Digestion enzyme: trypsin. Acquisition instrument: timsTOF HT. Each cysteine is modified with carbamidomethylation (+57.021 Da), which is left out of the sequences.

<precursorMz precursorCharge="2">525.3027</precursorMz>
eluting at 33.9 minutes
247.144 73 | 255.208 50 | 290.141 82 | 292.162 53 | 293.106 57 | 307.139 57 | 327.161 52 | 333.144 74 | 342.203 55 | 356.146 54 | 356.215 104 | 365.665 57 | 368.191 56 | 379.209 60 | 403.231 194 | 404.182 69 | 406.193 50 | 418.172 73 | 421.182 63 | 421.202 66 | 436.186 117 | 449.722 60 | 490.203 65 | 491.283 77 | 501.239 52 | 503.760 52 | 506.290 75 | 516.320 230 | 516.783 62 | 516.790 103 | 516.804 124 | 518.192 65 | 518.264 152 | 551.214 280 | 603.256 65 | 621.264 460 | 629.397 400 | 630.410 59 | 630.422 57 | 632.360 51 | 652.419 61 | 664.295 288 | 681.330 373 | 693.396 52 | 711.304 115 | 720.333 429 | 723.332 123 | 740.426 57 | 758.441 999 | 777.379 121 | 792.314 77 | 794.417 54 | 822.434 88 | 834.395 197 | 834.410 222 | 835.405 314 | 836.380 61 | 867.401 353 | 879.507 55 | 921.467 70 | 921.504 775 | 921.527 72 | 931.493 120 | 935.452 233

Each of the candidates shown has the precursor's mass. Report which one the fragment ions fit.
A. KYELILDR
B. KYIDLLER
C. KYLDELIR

Option A: KYELILDR.

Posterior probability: 99%
Peak identities:
758.441: y6
921.504: y7
629.397: y5
516.320: y4
403.231: y3
356.215: internal ELI
516.790: parent-NH3^2
290.141: y2
404.182: b3-NH3
421.202: b3
740.426: y6-H2O
342.203: internal ILD
292.162: b2